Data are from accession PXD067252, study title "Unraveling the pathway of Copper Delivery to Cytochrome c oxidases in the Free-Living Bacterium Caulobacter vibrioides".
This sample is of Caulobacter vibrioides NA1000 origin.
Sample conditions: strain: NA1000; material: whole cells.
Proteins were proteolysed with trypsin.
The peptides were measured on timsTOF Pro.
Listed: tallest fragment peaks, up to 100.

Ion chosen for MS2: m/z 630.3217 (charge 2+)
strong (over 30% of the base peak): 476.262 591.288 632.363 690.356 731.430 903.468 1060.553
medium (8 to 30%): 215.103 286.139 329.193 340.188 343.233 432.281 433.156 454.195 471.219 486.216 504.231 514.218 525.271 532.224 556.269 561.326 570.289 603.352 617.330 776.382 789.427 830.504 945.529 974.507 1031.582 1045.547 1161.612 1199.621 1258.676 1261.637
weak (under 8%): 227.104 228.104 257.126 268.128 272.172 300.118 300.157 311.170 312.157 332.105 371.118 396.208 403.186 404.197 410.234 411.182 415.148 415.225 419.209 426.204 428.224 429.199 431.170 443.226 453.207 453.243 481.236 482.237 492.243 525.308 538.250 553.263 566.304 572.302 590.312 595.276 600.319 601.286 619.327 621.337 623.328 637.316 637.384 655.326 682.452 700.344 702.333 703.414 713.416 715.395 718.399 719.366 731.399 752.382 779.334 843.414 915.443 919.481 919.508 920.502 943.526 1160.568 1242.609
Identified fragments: 272.172: y2 | 329.193: y3 | 476.262: y4 | 591.288: y5 | 690.356: y6 | 789.427: y7 | 903.468: y8 | 974.507: y9 | 1045.547: y10 | 1160.568: y11 | 215.103: b2 | 286.139: b3 | 471.219: b5 | 570.289: b6 | 268.128: b3-H2O | 453.207: b5-H2O | 454.195: b5-NH3 | 553.263: b6-NH3 | 443.226: a5 | 257.126: internal AAN
Sequences that fit:
1. VDAANVVDFGPR (99%)
Elemental formula: C55H86N16O18
Intensity explained: 37%
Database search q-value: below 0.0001
Protein: DUF484 domain-containing protein (CCNA_00350, A0A0H3C6L2)
Protein's organism: Caulobacter vibrioides
Neutral mass: 1258.629 Da
Probably mixed in: LDKIVLNM[Oxidation]GIGEAVADSK, charge 3, m/z 630.34; its peaks: 590.312: y6 | 682.452: b6 | 776.382: y8 | 943.526: b8